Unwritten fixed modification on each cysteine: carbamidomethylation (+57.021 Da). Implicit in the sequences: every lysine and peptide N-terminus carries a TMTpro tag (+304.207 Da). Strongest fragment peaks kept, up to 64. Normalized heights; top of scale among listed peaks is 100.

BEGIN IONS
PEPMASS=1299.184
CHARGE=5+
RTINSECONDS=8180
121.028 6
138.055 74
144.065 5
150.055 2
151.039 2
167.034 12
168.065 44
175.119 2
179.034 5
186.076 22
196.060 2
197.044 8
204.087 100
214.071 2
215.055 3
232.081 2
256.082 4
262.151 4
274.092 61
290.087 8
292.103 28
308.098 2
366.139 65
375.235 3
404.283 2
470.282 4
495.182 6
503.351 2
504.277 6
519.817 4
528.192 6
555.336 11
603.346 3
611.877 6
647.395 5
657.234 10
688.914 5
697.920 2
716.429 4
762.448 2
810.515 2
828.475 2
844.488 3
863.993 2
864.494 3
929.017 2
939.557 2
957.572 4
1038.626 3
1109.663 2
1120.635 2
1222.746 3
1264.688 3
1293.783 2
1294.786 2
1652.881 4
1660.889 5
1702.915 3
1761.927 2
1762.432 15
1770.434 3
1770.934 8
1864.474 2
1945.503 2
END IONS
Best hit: VVHAVEVALATFNAESNGSYLQLVEISR with an N-glycan of about 3171 Da, composition not settled [high]
Measured neutral mass: 6490.884 Da
Fragment annotation:
138.06	ox HexNAc fragment
144.07	ox HexNAc fragment
168.07	ox HexNAc-2H2O
175.12	y1
186.08	ox HexNAc-H2O
204.09	ox HexNAc
262.15	y2
274.09	ox NeuAc-H2O
292.10	ox NeuAc
366.14	ox HexHexNAc
375.24	y3
404.28	b1
470.28	b6(2+)
503.35	b2
504.28	y4
519.82	b7(2+)
528.19	ox Hex2HexNAc
555.34	b8(2+)
603.35	y5
611.88	b9(2+)
647.40	b10(2+)
657.23	ox HexHexNAcNeuAc
688.91	b11-18(2+)
697.92	b11(2+)
716.43	y6
762.45	b12-18(2+)
810.52	b5
828.48	b13(2+)
844.49	y7
863.99	b14(2+)
864.49	b14(2+) iso1
939.56	b6
957.57	y8
1038.63	b7
1109.66	b8
1120.64	y9
1222.75	b9
1264.69	y11
1293.78	b10
1294.79	b10 iso1
1660.89	Y0(2+)
1762.43	Y1(2+)

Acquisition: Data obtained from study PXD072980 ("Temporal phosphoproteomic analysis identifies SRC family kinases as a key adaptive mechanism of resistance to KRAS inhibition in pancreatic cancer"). In terms of species, the sample is from Homo sapiens. Conditions of this sample: strain: Panc 04.03; material: pancreatic cancer cells. Proteolytic enzyme: trypsin. Instrument: Orbitrap Exploris 480; fragmentation: HCD.